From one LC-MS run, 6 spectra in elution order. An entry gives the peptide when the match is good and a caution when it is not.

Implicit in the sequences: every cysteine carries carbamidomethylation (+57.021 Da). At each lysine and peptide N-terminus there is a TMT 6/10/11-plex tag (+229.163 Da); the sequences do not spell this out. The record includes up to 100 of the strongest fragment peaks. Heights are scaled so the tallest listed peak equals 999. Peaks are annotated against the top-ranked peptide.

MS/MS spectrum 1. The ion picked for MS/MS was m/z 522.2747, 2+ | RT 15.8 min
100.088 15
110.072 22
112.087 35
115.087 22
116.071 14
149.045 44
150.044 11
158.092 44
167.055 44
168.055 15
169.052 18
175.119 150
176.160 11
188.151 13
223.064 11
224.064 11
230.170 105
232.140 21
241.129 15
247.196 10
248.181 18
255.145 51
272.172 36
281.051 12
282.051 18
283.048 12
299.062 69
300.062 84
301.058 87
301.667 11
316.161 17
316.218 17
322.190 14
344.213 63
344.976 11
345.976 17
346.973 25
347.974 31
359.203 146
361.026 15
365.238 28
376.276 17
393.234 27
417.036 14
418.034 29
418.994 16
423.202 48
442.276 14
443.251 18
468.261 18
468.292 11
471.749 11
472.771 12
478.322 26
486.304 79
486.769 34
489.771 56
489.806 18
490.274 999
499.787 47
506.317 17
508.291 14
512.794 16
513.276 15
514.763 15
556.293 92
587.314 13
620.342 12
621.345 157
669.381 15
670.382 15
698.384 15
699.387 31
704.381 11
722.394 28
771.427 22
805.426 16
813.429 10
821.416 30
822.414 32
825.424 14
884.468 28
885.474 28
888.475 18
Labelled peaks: nothing assigned
Peptide: no confident match

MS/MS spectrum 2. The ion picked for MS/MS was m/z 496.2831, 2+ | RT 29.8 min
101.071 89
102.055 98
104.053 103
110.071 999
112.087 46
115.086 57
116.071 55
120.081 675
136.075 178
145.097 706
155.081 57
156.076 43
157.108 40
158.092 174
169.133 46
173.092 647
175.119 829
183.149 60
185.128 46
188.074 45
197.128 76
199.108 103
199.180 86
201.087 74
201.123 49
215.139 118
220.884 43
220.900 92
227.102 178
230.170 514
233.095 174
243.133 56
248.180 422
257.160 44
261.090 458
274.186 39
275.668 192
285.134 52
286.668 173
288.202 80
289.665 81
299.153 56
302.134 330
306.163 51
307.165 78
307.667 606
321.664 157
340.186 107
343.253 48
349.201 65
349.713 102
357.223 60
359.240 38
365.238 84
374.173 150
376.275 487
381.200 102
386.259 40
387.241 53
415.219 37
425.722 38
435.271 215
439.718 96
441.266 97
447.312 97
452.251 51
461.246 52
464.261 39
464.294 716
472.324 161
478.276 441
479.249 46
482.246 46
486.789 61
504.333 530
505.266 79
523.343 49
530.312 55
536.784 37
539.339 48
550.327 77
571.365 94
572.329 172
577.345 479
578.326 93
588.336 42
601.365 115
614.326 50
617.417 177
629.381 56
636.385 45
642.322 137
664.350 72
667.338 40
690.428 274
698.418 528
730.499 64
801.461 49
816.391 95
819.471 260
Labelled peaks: nothing assigned
Peptide: unknown

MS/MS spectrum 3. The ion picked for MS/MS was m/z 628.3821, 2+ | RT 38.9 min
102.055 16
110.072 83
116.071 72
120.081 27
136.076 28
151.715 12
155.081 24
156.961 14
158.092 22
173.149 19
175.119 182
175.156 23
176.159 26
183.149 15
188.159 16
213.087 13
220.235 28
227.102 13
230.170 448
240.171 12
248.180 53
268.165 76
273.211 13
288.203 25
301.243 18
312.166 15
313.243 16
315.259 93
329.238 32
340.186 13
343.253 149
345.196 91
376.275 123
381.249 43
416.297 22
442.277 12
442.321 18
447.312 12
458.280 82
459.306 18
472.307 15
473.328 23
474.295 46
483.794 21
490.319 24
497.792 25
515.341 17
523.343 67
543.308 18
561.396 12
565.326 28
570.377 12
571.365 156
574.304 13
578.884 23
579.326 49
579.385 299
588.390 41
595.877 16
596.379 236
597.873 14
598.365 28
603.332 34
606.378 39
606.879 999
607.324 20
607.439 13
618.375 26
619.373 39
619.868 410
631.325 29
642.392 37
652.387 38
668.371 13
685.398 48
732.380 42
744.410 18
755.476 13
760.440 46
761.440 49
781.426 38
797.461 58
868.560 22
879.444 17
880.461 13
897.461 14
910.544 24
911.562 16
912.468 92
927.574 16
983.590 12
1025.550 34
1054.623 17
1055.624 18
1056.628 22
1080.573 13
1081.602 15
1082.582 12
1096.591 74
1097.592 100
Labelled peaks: nothing assigned
Peptide: not identified

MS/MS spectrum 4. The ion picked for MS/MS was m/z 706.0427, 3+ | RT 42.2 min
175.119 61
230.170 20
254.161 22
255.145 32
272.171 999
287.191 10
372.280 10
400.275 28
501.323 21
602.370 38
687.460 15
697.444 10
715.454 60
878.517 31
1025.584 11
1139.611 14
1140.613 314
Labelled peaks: [(175.119, "y1"), (230.170, "whole tag"), (501.323, "a3")]
Peptide: LEGDGLVFVHAGGTVMER (tentative)

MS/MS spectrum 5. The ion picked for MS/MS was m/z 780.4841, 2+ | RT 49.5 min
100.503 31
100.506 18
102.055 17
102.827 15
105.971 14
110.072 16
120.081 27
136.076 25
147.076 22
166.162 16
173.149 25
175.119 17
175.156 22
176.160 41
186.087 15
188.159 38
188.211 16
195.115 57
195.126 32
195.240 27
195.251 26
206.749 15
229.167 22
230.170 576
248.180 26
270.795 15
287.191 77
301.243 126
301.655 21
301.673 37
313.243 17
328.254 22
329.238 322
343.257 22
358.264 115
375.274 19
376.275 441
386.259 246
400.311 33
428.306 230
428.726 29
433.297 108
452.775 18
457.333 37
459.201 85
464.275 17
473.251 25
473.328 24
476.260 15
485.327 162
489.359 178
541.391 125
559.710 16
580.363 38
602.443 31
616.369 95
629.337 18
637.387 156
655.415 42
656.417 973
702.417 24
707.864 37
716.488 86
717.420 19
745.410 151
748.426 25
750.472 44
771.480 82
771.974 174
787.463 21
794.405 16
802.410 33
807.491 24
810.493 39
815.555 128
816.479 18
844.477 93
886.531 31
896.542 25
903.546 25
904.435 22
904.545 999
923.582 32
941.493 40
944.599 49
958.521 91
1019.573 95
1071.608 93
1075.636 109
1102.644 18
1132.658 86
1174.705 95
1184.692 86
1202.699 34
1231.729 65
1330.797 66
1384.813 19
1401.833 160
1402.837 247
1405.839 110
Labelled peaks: [(120.081, "imm(F)"), (230.170, "whole tag"), (301.243, "a1"), (329.238, "b1"), (358.264, "y1-H2O"), (376.275, "y1"), (400.311, "a2"), (428.306, "b2"), (433.297, "y2"), (452.775, "y7++"), (541.391, "b3"), (580.363, "y3"), (616.369, "y10++"), (637.387, "y4"), (656.417, "b4"), (750.472, "y5"), (771.480, "parent-H2O++"), (771.974, "parent-NH3++"), (807.491, "y6"), (810.493, "b6"), (904.545, "y7"), (923.582, "b7"), (1019.573, "y8"), (1132.658, "y9"), (1184.692, "b10"), (1231.729, "y10")]
Peptide: VVLDPGIGFGK (confident)

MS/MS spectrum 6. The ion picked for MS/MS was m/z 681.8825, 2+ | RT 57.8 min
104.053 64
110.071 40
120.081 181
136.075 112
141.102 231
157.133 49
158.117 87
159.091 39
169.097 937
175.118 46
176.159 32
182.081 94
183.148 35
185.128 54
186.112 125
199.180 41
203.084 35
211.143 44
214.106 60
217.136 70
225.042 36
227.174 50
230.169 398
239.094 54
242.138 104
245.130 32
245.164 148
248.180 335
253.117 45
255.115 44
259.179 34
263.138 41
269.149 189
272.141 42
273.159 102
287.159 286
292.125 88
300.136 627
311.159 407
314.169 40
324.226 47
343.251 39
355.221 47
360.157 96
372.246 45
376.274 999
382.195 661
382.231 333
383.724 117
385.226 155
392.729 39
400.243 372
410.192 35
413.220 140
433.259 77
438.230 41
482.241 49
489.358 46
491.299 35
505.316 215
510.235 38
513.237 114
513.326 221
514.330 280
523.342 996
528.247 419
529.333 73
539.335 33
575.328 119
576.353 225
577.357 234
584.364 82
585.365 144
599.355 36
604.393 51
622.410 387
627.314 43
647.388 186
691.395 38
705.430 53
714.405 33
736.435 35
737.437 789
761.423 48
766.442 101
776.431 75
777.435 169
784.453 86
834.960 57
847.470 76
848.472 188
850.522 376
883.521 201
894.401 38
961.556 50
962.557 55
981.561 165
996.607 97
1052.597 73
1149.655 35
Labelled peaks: nothing assigned
Peptide: unassigned

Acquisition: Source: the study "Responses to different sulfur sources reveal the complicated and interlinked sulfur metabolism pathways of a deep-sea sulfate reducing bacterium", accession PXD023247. The specimen is from Oceanidesulfovibrio marinus. Recorded for this sample: run type: fraction series; strain: CS1; material: cells. The peptides result from digestion with trypsin. Note that the data were acquired on Q Exactive Plus with HCD fragmentation.